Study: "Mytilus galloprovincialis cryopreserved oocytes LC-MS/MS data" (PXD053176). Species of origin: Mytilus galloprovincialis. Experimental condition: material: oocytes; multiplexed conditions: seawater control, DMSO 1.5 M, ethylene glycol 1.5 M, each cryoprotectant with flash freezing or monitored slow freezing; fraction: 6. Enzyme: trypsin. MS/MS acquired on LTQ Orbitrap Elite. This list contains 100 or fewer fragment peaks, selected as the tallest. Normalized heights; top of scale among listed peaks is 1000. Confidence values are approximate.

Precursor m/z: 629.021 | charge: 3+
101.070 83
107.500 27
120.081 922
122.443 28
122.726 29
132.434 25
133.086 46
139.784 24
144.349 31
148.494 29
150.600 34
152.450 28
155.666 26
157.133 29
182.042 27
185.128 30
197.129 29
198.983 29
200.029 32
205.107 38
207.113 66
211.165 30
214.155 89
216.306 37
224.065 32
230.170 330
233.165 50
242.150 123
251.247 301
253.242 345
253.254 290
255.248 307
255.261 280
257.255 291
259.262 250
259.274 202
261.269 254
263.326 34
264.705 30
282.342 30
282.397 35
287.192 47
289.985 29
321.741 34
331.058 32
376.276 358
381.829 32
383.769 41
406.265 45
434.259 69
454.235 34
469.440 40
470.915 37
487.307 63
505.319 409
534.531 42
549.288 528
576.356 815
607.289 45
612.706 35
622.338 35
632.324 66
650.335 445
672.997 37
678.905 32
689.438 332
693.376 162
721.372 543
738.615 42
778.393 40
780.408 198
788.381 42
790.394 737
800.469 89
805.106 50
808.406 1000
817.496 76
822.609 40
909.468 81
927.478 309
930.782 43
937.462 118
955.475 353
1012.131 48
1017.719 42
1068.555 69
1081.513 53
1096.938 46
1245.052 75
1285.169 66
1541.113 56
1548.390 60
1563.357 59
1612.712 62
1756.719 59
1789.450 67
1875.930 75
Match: [+229.1629]-GFDTASFLQLAEK[+229.1629]
Match confidence: 99%
Calculated monoisotopic mass: 1884.0399 Da | Share of listed intensity explained: 63% | Backbone bonds with an ion: 12 of 12 | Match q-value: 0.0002
Matched peaks: 376.276 = y1; 505.319 = y2; 576.356 = y3; 689.438 = y4; 817.496 = y5; 287.192 = b1; 434.259 = b2; 549.288 = b3; 650.335 = b4; 721.372 = b5; 808.406 = b6; 955.475 = b7; 1068.555 = b8; 487.307 = y2-H2O; 800.469 = y5-NH3; 632.324 = b4-H2O; 790.394 = b6-H2O; 937.462 = b7-H2O; 406.265 = a2; 622.338 = a4; 693.376 = a5; 780.408 = a6; 927.478 = a7; 157.133 = int(LA-CO); 185.128 = int(LA); 214.155 = int(LQ-CO); 242.150 = int(LQ); 101.070 = imm Q; 120.081 = imm F; 230.170 = whole tag